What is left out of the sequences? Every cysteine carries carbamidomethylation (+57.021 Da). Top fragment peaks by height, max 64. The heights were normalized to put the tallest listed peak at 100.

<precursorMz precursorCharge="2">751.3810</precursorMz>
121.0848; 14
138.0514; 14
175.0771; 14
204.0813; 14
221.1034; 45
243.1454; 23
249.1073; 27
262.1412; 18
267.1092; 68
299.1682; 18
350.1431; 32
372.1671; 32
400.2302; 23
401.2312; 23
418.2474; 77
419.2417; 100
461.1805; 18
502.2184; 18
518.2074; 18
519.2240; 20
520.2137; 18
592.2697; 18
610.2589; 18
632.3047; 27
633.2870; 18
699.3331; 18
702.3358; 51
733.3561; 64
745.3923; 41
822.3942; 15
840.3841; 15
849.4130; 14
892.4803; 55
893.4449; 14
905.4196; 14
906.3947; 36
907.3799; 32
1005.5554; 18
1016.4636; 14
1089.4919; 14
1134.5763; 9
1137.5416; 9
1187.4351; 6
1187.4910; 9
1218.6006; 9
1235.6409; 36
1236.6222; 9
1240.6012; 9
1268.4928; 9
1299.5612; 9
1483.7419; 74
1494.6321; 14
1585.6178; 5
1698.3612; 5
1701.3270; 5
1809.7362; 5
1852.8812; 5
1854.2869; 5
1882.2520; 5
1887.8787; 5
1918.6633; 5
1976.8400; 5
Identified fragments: y2 +DK 262.1412, y7 892.4803, y8 +L 1005.5554, y10 +TE 1235.6409, b2 +EH 267.1092, b10 1240.6012, y4-NH3 502.2184, b3-H2O 350.1431, b5-H2O 592.2697
Possible peptides:
- EHTELFLLQEDK [90%]
Molecular formula: C67H104N16O23 | Matched intensity: 20% | Cleavages seen: 4 of 11 | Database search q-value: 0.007 | Measured neutral mass: 1500.747 Da | Residues whose order the peaks leave open: E1-H2, T3-E4, F6-E10, D11-K12

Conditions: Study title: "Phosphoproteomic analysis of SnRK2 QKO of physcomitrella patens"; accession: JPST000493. The proteins underwent trypsin digestion. Instrument for these spectra: TripleTOF 5600.